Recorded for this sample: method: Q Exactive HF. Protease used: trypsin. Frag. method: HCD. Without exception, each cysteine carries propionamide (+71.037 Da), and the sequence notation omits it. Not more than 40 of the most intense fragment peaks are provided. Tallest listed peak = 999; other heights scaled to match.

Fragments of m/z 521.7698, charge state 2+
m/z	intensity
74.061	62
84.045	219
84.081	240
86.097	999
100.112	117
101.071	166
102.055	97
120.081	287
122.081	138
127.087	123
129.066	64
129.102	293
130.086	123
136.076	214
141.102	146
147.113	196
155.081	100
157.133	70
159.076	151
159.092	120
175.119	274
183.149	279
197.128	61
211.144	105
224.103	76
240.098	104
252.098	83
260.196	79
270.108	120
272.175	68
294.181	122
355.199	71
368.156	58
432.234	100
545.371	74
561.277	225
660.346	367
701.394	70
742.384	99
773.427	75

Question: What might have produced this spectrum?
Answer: DGPIVEAWR (almost certain)

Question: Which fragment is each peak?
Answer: Imm-L/I 86.10; y5+ 660.35; y1+ 175.12; y4+ 561.28; Imm-E-H2O 84.05; b3+ 270.11; Imm-W 159.09; y3+ 432.23; Imm-E 102.06; b3-H2O+ 252.10; y6+ 773.43

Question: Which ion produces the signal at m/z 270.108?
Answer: m/z 270.108, ion b3+, the first 3 residues (DGP), charge 1+.

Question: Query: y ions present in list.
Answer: y1, y3, y4, y5 and y6.

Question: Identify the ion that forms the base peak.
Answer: At m/z 86.097 the ion is Imm-L/I, which denotes the immonium ion of leucine or isoleucine.

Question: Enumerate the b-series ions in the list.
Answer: b3.